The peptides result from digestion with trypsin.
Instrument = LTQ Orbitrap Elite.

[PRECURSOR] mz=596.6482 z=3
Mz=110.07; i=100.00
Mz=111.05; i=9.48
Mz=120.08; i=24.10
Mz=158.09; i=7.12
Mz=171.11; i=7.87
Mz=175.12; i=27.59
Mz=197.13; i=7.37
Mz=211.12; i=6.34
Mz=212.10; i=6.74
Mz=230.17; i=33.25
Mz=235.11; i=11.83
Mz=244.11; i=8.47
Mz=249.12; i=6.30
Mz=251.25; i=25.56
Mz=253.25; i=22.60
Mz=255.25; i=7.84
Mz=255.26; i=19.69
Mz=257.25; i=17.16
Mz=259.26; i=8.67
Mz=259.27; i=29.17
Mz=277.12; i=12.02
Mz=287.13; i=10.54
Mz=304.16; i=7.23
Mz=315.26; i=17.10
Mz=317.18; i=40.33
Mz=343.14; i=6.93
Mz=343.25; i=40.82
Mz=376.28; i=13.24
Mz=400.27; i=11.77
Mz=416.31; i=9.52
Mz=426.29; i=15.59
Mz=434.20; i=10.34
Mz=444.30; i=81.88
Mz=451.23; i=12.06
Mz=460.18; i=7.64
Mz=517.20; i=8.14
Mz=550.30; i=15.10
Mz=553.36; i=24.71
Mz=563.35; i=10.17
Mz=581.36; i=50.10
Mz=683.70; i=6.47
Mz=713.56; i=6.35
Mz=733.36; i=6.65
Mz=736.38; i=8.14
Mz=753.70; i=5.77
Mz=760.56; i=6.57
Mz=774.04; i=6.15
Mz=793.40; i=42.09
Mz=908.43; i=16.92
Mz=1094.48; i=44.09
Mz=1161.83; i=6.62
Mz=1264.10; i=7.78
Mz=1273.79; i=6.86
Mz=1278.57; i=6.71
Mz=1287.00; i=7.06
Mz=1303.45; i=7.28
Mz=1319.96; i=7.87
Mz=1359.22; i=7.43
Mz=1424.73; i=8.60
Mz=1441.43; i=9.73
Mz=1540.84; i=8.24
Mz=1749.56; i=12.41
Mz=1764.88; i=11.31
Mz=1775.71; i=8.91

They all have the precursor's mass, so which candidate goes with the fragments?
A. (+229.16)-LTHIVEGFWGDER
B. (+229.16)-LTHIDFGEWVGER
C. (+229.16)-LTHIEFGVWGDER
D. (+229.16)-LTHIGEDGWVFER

Best fit: D
b and y ions that find a matching peak: 6 for A, 6 for B, 6 for C and 11 for D.

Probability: 99%
Labelled peaks:
175.12,y1
304.16,y2
451.23,y3
550.30,y4
736.38,y5
793.40,y6
908.43,y7
1094.48,y9
343.25,b1
444.30,b2
581.36,b3
158.09,y1-NH3
287.13,y2-NH3
434.20,y3-NH3
426.29,b2-H2O
563.35,b3-H2O
315.26,a1
416.31,a2
553.36,a3
171.11,internal-IG
244.11,internal-GW
249.12,internal-FE-CO
277.12,internal-FE
110.07,H immonium
120.08,F immonium
230.17,intact tag